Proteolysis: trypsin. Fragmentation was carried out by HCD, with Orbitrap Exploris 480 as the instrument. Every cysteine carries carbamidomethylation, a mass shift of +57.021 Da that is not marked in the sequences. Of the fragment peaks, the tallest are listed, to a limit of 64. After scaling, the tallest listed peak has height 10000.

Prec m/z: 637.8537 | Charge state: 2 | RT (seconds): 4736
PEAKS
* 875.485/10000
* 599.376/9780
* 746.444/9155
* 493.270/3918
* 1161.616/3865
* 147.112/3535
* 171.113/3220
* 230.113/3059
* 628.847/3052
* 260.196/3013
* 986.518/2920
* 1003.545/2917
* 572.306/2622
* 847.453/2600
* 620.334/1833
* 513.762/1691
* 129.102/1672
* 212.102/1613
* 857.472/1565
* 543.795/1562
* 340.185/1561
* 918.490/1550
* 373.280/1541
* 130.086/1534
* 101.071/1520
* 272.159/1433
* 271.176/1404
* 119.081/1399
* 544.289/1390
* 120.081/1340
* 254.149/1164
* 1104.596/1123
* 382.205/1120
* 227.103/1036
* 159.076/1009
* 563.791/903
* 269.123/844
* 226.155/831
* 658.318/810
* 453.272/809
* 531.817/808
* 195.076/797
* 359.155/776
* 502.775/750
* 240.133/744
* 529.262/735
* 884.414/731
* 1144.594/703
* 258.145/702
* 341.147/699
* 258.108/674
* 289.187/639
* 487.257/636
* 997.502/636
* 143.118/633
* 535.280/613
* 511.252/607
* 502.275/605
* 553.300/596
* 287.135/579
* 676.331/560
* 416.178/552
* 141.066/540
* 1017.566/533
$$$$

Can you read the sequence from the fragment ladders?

Neutral precursor mass: 1273.693 Da, from m/z 637.8537 at charge 2+.

y ions, from the C-terminus, starting at water plus a proton (19.018):
y1 147.112: +128.094 = K
y2 260.196: +113.084 = L/I
y3 373.280: +113.084 = L/I
y5 599.376: +226.096 = a gap (could be E + P, in either order)
y6 746.444: +147.068 = F
y7 875.485: +129.041 = E
y8 1003.545: +128.060 = Q
y9 1104.596: +101.051 = T
y10 1161.616: +57.020 = G
Difference between MH+ and the last y ion: 113.08 = L/I

b ladder as read from the N-terminus, with a proton (1.007) as the base:
b2 171.113: +170.106 = a gap (could be A + V, or G + L/I, in either order)
b3 272.159: +101.046 = T
b5 529.262: +257.103 = a gap (could be A + W, or C(+57.02) + P, or E + Q, in either order)
b6 676.331: +147.069 = F

Reading, N- to C-terminus: LGTQEF[gap 226.096]LLK (unresolved stretches are given as masses). Any L could be I.

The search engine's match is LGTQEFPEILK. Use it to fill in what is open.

The gap of 226.096 is PE, calculated 226.095.
Total: 1273.692 Da calculated, 1273.693 Da from the precursor.

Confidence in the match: 99%
Assignments: 147.112 (y1), 260.196 (y2), 373.280 (y3), 599.376 (y5), 746.444 (y6), 875.485 (y7), 1003.545 (y8), 502.275 (y8^2+), 1104.596 (y9), 1161.616 (y10), 171.113 (b2), 272.159 (b3), 529.262 (b5), 676.331 (b6), 129.102 (y1-H2O), 130.086 (y1-NH3), 857.472 (y7-H2O), 986.518 (y8-NH3), 493.270 (y8-H2O^2+), 543.795 (y9-H2O^2+), 544.289 (y9-NH3^2+), 1144.594 (y10-NH3), 572.306 (y10-H2O^2+), 254.149 (b3-H2O), 382.205 (b4-H2O), 511.252 (b5-H2O), 658.318 (b6-H2O), 884.414 (b8-H2O), 997.502 (b9-H2O), 143.118 (a2), 628.847 (precursor-H2O^2+), 141.066 (GT-H2O internal), 159.076 (GT internal), 212.102 (TQ-H2O internal), 227.103 (PE internal), 230.113 (TQ internal), 258.108 (QE internal), 269.123 (GTQ-H2O internal), 287.135 (GTQ internal), 340.185 (PEI internal), 341.147 (TQE-H2O internal), 359.155 (TQE internal), 416.178 (GTQE internal), 453.272 (PEIL internal), 487.257 (FPEI internal), 101.071 (immonium Q), 120.081 (immonium F), 502.775 (y8^2+ isotope)